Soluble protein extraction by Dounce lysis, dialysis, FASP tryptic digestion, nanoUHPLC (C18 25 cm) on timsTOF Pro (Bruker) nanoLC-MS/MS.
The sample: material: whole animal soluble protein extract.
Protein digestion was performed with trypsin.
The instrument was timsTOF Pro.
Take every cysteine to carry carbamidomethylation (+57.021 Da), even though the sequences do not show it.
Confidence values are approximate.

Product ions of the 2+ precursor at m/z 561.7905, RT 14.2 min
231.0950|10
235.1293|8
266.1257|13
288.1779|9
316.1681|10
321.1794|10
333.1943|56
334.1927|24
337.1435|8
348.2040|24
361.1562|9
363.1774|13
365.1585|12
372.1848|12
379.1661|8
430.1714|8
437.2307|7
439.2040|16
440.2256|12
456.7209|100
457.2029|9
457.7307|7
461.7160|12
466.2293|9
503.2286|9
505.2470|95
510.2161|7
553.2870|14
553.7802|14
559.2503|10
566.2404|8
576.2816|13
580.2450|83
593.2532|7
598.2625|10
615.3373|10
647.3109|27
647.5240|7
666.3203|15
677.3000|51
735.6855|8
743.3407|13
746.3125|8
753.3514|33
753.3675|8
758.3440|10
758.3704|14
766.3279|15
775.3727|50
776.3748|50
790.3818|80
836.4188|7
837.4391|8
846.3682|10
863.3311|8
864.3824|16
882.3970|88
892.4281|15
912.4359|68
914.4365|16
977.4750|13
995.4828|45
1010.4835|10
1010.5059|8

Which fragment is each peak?
y7++ = 456.7209, y8++ = 505.2470, b7 = 790.3818, y7 = 912.4359, y2 = 333.1943, internal PHQAQD = 677.3000, y6 isotope = 776.3748, y6 = 775.3727, y5 = 647.3109, b3 = 348.2040, internal PHQ = 363.1774, y4 = 576.2816, y6-NH3 = 758.3440, y4-NH3 = 559.2503, y2-NH3 = 316.1681, internal QDW = 430.1714

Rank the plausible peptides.
LPHQAQDWK, confident, 99%
Further peaks fit a co-eluting peptide: KLESATGFDR (2+, m/z 562.29): y6 = 666.3203, y7 = 753.3514, y8 = 882.3970, y9 = 995.4828